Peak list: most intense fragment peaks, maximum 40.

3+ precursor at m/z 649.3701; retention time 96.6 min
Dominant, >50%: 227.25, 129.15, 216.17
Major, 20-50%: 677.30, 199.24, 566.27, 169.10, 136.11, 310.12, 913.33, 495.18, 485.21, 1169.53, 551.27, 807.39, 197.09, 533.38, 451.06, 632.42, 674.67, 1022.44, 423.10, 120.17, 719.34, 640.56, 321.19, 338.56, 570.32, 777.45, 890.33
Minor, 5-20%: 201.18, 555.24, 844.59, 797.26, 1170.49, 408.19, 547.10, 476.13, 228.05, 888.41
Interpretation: LLLPVLQFSQIQASSSKS (confidence 90%)
PTMs: none
Molecular formula: C88H148N22O27
Precursor error: +0.0 ppm
Matched intensity: 42%
Protein match: protein NOXP20 isoform X1 (fam114a1.L, A0A1L8HTP8)
Taxon: Xenopus laevis
Residues the ladder does not order: L3-Q7, S9-Q10, I11-Q12, S16-S18
Explained peaks:
321.19	y3
408.19	y4
495.18	y5
566.27	y6
807.39	y8
1022.44	y10
1169.53	y11
227.25	b2
777.45	b7
570.32	b10++
677.30	y7-NH3
632.42	b6-NH3
199.24	a2
120.17	immonium F
1170.49	y11 iso1

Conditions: Species sampled: Xenopus laevis. The study asks why the histone variant H3.3, and in particular its serine 31, is required for Xenopus gastrulation. Biotinylated H3.3 N-terminal tail peptides (wild type, S31A, phospho-mimic S31D) were used as baits in pull-downs from interphase or mitotic Xenopus egg extracts to identify proteins attracted or repelled by the S31 change. Proteolytic enzyme: trypsin. Fragmentation by HCD; spectra measured on Orbitrap Fusion. Expect fragment mass errors of up to 0.5 m/z.